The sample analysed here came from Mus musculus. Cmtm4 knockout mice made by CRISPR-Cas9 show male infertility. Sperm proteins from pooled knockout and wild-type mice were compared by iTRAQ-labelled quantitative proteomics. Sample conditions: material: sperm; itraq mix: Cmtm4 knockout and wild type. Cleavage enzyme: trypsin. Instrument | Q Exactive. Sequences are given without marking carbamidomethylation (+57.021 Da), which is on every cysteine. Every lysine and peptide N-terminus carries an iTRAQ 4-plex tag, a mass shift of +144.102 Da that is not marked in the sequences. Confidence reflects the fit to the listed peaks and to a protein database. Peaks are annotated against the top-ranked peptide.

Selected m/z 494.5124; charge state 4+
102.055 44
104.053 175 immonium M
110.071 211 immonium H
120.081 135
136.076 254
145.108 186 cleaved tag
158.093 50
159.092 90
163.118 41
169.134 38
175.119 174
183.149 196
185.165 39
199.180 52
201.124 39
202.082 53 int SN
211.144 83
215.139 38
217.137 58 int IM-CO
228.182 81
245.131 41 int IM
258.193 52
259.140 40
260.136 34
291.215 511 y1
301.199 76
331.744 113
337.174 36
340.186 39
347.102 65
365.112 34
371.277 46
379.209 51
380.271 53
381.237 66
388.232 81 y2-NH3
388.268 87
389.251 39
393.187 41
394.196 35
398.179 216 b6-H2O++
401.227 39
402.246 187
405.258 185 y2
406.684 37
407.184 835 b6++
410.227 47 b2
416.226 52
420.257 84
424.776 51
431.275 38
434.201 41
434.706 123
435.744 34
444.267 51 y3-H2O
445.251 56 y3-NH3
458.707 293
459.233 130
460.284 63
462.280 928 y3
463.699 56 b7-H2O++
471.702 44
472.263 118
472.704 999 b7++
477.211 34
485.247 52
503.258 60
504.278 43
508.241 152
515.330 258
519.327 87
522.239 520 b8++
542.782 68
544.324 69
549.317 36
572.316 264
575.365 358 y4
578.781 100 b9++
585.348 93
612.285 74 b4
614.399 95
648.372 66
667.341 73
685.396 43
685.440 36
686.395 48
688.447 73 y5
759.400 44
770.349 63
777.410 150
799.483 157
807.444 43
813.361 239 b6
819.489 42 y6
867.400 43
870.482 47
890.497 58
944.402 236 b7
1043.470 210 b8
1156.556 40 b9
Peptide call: QHSN[Deamidated]SNMVIMLIGNK
Confidence: good
Alternative assignments: QHSNSN[Deamidated]MVIMLIGNK [speculative]
The fragments leave the site open.
Monoisotopic mass: 1974.0270 Da; Mass error: -3.3 ppm; Intensity explained: 53%; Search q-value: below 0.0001; Protein: Ras-related protein Rab-2A (Rab2a, P53994); Residues: 106-120; Order taken from the database: Q1-H2, S3-N4, S5-N6